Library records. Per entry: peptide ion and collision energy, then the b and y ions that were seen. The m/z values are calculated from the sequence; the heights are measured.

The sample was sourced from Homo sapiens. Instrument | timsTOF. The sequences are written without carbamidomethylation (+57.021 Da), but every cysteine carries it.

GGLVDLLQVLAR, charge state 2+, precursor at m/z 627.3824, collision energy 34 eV
[586.367,100] = y5
[699.451,85] = y6
[812.535,79] = y7
[927.562,79] = y8
[442.230,43] = b5
[228.134,41] = b3
[1026.631,41] = y9
[895.525,35] = b9
[458.309,33] = y4
[668.398,33] = b7
[359.240,32] = y3
[555.314,31] = b6
[796.456,31] = b8
[246.156,27] = y2
[327.203,27] = b4

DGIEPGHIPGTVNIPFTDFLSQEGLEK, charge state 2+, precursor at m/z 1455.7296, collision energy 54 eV
[575.304,100] = y5
[1165.573,50] = y10
[916.452,50] = b9
[973.474,30] = b10
[819.400,26] = b8

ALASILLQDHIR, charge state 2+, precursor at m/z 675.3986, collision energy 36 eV
[343.198,100] = b4
[894.516,94] = y7
[668.347,84] = y5
[781.432,84] = y6
[569.366,75] = b6
[456.282,71] = b5
[1007.600,46] = y8
[1062.594,45] = b10
[540.289,36] = y4
[288.203,32] = y2
[256.166,26] = b3
[425.262,26] = y3
[1094.632,23] = y9
[1165.669,19] = y10
[682.450,16] = b7
[925.535,9] = b9